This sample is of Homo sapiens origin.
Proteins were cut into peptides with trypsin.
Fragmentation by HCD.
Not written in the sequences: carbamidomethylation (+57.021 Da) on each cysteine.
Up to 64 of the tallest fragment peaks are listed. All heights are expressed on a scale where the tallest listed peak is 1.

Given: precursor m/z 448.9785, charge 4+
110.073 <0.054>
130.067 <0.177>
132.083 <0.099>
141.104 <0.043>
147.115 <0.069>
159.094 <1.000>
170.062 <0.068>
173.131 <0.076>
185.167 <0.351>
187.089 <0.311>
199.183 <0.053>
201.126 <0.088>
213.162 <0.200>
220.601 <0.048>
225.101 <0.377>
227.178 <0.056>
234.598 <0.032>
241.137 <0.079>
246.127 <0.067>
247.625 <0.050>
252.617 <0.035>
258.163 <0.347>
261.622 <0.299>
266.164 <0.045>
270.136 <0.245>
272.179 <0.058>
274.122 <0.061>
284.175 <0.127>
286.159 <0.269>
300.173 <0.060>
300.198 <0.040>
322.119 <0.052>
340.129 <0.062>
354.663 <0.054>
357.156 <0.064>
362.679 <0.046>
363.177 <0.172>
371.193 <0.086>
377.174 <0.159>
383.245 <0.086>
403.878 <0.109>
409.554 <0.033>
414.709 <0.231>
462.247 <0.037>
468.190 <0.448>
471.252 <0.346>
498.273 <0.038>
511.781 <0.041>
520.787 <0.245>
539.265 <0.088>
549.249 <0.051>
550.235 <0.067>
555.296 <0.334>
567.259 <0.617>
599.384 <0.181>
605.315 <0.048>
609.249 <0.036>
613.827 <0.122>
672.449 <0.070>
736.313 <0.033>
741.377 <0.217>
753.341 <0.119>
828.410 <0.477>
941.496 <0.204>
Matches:
1. SHDQVWVLSWGDVHK: almost certain
Mods: none
Theoretical neutral mass: 1791.8693 Da
Precursor mass error: +8.7 ppm
Matched intensity: 76%
Backbone bonds with an ion: 13 of 14
Protein's organism: Homo sapiens
Measured neutral mass: 1791.885 Da
Marked peaks: y1 147.115, y2 284.175, y3 383.245, y4 498.273, y5 555.296, y6 741.377, y6^2+ 371.193, y7 828.410, y7^2+ 414.709, y8 941.496, y8^2+ 471.252, y9^2+ 520.787, y10^2+ 613.827, y10^3+ 409.554, b2 225.101, b3 340.129, b4 468.190, b4^2+ 234.598, b5 567.259, b6 753.341, b6^2+ 377.174, y2-18 266.164, y6-17^2+ 362.679, y8-18^2+ 462.247, y9-18^2+ 511.781, y10-17^2+ 605.315, b3-18 322.119, b5-18 549.249, b5-17 550.235, b6-17 736.313, a5 539.265, internal LS-28 173.131, internal VL-28 185.167, internal LS 201.126, internal VL 213.162, internal SW-28 246.127, internal VW-28 258.163, internal SW 274.122, internal VW 286.159, internal VLS 300.198, H immonium 110.073, W immonium 159.094